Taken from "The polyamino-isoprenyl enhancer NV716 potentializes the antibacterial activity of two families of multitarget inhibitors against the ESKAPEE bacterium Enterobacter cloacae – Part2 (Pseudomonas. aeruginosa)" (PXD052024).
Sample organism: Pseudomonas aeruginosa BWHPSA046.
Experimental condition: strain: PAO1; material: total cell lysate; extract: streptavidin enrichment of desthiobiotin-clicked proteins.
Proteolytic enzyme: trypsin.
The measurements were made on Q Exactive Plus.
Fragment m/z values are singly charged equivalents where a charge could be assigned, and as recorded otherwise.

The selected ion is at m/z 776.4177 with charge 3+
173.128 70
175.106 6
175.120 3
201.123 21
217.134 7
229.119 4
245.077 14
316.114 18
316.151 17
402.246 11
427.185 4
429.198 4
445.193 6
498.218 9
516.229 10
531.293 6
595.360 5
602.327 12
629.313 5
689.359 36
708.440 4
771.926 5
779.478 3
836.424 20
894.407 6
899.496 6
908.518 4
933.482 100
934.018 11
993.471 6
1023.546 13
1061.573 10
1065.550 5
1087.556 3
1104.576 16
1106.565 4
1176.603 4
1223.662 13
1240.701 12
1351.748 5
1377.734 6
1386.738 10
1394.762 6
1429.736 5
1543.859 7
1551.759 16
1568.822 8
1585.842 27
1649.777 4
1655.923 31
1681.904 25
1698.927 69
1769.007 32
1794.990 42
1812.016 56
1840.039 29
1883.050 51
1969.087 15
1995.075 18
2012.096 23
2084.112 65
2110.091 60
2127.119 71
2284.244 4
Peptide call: SLDEAILRPLDK[Carbamyl]PFSAEGGLR
Certainty: 0.70
Measured neutral mass: 2326.231 Da
Peak labels:
173.13,a2
175.12,y1
201.12,b2
229.12,int LD
245.08,int DE
316.11,int DEA
316.15,b3
402.25,y4
427.19,b4-18
429.20,int LDEA
445.19,b4
498.22,b5-18
516.23,b5
531.29,y5
602.33,y6
629.31,b6
689.36,y7
836.42,y8
933.48,y9
1087.56,y10-17
1104.58,y10
1223.66,b11
1377.73,b12-17
1394.76,b12
1429.74,y13
1568.82,y14-17
1585.84,y14
1681.90,y15-17
1698.93,y15
1794.99,y16-17
1812.02,y16
1883.05,y17
1995.08,y18-17
2012.10,y18
2110.09,y19-17
2127.12,y19